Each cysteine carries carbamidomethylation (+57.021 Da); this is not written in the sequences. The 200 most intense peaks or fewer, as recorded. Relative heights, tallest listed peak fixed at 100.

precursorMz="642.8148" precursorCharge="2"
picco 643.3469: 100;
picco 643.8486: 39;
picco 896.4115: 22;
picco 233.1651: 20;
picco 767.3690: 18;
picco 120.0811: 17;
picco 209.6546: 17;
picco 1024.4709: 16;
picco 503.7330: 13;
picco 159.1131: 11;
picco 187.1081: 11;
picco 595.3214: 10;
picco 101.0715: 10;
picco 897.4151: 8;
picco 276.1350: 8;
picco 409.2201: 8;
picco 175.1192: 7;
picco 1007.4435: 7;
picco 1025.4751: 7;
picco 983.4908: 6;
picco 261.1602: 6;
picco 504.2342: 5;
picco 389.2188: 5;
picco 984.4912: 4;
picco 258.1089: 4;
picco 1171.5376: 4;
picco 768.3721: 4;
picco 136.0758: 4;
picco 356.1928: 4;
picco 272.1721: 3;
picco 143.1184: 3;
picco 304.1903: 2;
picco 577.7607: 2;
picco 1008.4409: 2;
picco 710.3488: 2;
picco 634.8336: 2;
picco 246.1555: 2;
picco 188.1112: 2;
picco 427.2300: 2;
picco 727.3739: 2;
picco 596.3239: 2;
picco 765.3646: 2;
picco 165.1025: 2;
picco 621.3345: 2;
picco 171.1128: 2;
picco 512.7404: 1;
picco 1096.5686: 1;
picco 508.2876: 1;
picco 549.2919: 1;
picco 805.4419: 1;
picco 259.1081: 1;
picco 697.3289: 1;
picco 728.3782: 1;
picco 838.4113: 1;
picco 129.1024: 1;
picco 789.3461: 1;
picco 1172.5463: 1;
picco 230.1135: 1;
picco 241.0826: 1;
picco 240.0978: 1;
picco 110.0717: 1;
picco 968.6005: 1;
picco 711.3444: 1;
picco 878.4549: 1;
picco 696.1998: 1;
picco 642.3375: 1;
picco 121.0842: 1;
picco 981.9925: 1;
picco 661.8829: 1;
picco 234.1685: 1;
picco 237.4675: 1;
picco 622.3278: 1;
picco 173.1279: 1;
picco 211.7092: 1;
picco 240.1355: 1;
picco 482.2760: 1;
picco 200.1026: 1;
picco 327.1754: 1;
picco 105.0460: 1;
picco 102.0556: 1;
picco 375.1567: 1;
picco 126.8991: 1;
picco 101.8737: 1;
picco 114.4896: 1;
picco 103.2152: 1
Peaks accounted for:
896.4115,y8
233.1651,a2
767.3690,y7
120.0811,Imm-F
1024.4709,y9
503.7330,y9-H2O^2+
159.1131,internal-SV-CO
187.1081,internal-SV
595.3214,y5
101.0715,Imm-Q
897.4151,y8 M+1
276.1350,internal-FQ
409.2201,y3
175.1192,y1
1007.4435,y9-NH3
1025.4751,y9 M+1
261.1602,b2
504.2342,y9-H2O^2+ M+1
389.2188,b3
258.1089,internal-QE
1171.5376,y10
768.3721,y7 M+1
136.0758,Imm-Y
577.7607,y10-NH3^2+
1008.4409,y9-NH3 M+1
710.3488,y6
246.1555,y2
188.1112,internal-SV M+1
596.3239,y5 M+1
512.7404,y9^2+
508.2876,y4
1172.5463,y10 M+1
230.1135,internal-QE-CO
240.0978,internal-QE-H2O
121.0842,Imm-F M+1
234.1685,a2 M+1
102.0556,Imm-E
Proposed peptides:
  IFQEGDSVYAR (prob. 0.99)
Formula: C57H85N15O19; Monoisotopic mass: 1283.6146 Da; Mass error: +0.3 ppm; Intensity explained: 52%; Bonds covered: 10 of 10; From protein: Cytochrome c biogenesis protein CcsB (ccsB, P73912); Organism: Synechocystis sp.; Measured neutral mass: 1283.615 Da

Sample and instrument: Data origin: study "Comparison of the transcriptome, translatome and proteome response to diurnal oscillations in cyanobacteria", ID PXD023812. Species: Synechocystis sp. PCC 6803 substr. GT-I. Bead-beating lysis in 8 M urea/TEAB, DTT/CAA reduction-alkylation, Lys-C then trypsin digestion, C18 Sep-Pak cleanup; nanoLC on 50 cm C18 column, 90 min gradient, Q Exactive HF data-dependent Top 8 acquisition. The sample: strain: PCC 6803 substrain GT-I; material: cells; medium: BG-11; setting: turbidostat photobioreactor, artificial day-night light regime, 7% CO2. enzyme=trypsin. Spectra were acquired by HCD fragmentation; the instrument was Q Exactive HF.